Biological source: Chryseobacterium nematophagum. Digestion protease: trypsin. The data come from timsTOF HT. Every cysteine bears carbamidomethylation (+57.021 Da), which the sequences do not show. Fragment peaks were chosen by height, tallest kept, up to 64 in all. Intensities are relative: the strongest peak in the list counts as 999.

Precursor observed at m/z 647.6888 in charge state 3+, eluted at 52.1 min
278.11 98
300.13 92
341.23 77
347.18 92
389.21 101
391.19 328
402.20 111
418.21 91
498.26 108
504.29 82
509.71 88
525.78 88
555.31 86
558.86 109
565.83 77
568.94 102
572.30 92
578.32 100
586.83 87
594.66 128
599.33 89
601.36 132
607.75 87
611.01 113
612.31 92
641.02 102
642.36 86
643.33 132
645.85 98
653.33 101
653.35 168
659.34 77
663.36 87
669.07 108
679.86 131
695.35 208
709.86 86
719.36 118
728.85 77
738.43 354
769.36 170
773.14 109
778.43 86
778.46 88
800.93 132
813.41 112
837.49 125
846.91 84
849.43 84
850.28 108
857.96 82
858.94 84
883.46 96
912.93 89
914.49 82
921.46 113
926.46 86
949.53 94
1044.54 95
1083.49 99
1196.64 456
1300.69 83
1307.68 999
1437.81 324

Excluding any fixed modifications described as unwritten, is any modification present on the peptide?
No, nothing to report.

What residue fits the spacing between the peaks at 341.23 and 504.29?
The gap equals 163.06 and corresponds to tyrosine (Y), which has a residue mass of 163.06.

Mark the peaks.
1307.68 -> y(12)-NH3, 1196.64 -> y(11), 738.43 -> y(7), 1437.81 -> y(13), 695.35 -> PDFVHV internal, 601.36 -> y(6), 800.93 -> y(14)^2, 837.49 -> y(8), 389.21 -> y(4), 572.30 -> y(15)^3, 849.43 -> y(15)-NH3^2, 504.29 -> b(4), 857.96 -> y(15)^2, 914.49 -> y(16)^2, 341.23 -> b(3)

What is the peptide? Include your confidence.
1. LLNYIQPDFVHVLANGK [almost certain]